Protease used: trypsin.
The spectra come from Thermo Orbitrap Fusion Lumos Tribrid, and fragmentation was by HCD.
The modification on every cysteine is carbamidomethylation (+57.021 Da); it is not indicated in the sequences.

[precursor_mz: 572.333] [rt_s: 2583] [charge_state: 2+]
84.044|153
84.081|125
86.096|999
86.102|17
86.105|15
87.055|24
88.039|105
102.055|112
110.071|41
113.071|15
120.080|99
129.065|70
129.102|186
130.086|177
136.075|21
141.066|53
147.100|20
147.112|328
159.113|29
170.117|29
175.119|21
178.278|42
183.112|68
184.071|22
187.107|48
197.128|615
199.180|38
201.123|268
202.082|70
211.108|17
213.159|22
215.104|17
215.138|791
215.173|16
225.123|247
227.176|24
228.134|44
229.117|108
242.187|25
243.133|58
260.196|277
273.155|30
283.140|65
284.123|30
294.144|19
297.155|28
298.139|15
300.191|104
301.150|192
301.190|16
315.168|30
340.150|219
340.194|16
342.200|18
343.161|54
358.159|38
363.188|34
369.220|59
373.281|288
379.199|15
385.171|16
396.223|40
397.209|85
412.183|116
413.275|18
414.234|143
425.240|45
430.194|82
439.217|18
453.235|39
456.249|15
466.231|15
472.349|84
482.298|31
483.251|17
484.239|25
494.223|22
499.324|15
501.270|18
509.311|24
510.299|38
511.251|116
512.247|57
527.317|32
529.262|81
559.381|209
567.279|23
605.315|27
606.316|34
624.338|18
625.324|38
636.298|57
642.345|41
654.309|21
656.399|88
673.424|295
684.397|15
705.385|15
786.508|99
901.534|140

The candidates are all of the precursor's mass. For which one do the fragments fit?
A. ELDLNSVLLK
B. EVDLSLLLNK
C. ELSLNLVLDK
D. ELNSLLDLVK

A
The counts of b and y ions that match are 10 for A, 2 for B, 3 for C and 3 for D.

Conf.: 0.99
Peak assignments: {"84.04": "imm. E-H2O", "84.08": "imm. K-NH3", "86.10": "imm. L/I", "87.06": "imm. N", "88.04": "imm. D", "102.06": "a(1)", "129.10": "y(1)-H2O", "130.09": "y(1)-NH3", "147.11": "y(1)", "159.11": "int SV-CO", "184.07": "int NS-H2O", "187.11": "int SV", "199.18": "int LL-CO", "201.12": "int LD-CO", "202.08": "int NS", "213.16": "int VL", "215.14": "a(2)", "225.12": "b(2)-H2O", "227.18": "int LL", "228.13": "int LN", "229.12": "int LD", "242.19": "y(2)-H2O", "243.13": "b(2)", "260.20": "y(2)", "283.14": "int NSV-H2O", "297.16": "int LNS-H2O", "300.19": "int SVL", "301.15": "int NSV", "315.17": "int LNS", "340.15": "b(3)-H2O", "342.20": "int LDL", "343.16": "int DLN", "358.16": "b(3)", "373.28": "y(3)", "413.28": "int SVLL", "414.23": "int LNSV", "430.19": "int DLNS", "453.24": "b(4)-H2O", "472.35": "y(4)", "559.38": "y(5)", "567.28": "b(5)-H2O", "654.31": "b(6)-H2O", "656.40": "y(6)-NH3", "673.42": "y(6)", "786.51": "y(7)", "901.53": "y(8)"}